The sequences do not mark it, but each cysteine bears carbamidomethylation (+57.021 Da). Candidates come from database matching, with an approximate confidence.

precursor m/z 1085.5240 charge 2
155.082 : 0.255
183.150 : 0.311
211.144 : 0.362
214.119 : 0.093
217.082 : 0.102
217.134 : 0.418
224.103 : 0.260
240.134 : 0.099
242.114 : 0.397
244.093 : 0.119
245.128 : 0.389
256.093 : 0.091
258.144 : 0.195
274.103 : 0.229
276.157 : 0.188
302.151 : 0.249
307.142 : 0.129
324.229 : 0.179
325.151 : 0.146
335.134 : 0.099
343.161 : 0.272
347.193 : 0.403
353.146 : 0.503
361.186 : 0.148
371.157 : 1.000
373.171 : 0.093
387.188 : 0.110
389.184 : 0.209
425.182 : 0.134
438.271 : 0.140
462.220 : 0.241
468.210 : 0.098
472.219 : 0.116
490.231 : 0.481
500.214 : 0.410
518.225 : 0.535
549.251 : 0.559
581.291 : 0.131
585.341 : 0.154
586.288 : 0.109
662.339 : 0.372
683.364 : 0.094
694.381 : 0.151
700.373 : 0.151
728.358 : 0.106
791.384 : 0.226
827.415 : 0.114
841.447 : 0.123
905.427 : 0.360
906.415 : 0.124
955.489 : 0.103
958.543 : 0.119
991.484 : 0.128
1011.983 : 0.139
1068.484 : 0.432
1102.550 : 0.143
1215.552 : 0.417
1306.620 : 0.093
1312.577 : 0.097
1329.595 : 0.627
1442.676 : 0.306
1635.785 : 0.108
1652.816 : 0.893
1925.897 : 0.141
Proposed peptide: FPGSEPLLNFYNELSDAEK
Confidence: near certain, 99%
Modifications: none | Molecular formula: C99H144N22O33 | Monoisotopic mass: 2169.0266 Da | Matched intensity: 83% | Bonds covered: 16 of 18 | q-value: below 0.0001 | Protein: Probable UDP-N-acetylglucosamine pyrophosphorylase (C36A4.4, Q18493) | Position in protein: 15-33 | Taxon: Caenorhabditis elegans | Residues whose order the peaks leave open: P6-L7, E18-K19
Peaks accounted for:
155.082 : 0.255 [internal-PG]
183.150 : 0.311 [internal-PL-CO]
211.144 : 0.362 [internal-PL]
214.119 : 0.093 [n/a]
217.082 : 0.102 [internal-SE]
217.134 : 0.418 [a2+]
224.103 : 0.260 [internal-PGS-H2O]
240.134 : 0.099 [n/a]
242.114 : 0.397 [internal-PGS]
244.093 : 0.119 [internal-NE]
245.128 : 0.389 [b2+]
256.093 : 0.091 [internal-GSE-H2O]
258.144 : 0.195 [y2-H2O+]
274.103 : 0.229 [internal-GSE]
276.157 : 0.188 [y2+]
302.151 : 0.249 [b3+]
307.142 : 0.129 [n/a]
324.229 : 0.179 [internal-PLL]
325.151 : 0.146 [n/a]
335.134 : 0.099 [n/a]
343.161 : 0.272 [n/a]
347.193 : 0.403 [y3+]
353.146 : 0.503 [n/a]
361.186 : 0.148 [a4+]
371.157 : 1.000 [internal-PGSE]
373.171 : 0.093 [n/a]
387.188 : 0.110 [internal-LSDA]
389.184 : 0.209 [b4+]
425.182 : 0.134 [internal-NFY]
438.271 : 0.140 [internal-PLLN]
462.220 : 0.241 [y4+]
468.210 : 0.098 [internal-PGSEP]
472.219 : 0.116 [n/a]
490.231 : 0.481 [a5+]
500.214 : 0.410 [b5-H2O+]
518.225 : 0.535 [b5+]
549.251 : 0.559 [y5+]
581.291 : 0.131 [internal-PGSEPL]
585.341 : 0.154 [internal-PLLNF]
586.288 : 0.109 [n/a]
662.339 : 0.372 [y6+]
683.364 : 0.094 [n/a]
694.381 : 0.151 [n/a]
700.373 : 0.151 [n/a]
728.358 : 0.106 [b7+]
791.384 : 0.226 [y7+]
827.415 : 0.114 [n/a]
841.447 : 0.123 [b8+]
905.427 : 0.360 [y8+]
906.415 : 0.124 [n/a]
955.489 : 0.103 [b9+]
958.543 : 0.119 [n/a]
991.484 : 0.128 [n/a]
1011.983 : 0.139 [y18++]
1068.484 : 0.432 [y9+]
1102.550 : 0.143 [b10+]
1215.552 : 0.417 [y10+]
1306.620 : 0.093 [n/a]
1312.577 : 0.097 [y11-NH3+]
1329.595 : 0.627 [y11+]
1442.676 : 0.306 [y12+]
1635.785 : 0.108 [y14-NH3+]
1652.816 : 0.893 [y14+]
1925.897 : 0.141 [y17+]

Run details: Species listed for the study: Caenorhabditis elegans and Homo sapiens. Protease used: trypsin. The instrument was Q Exactive HF, and the fragmentation method was HCD.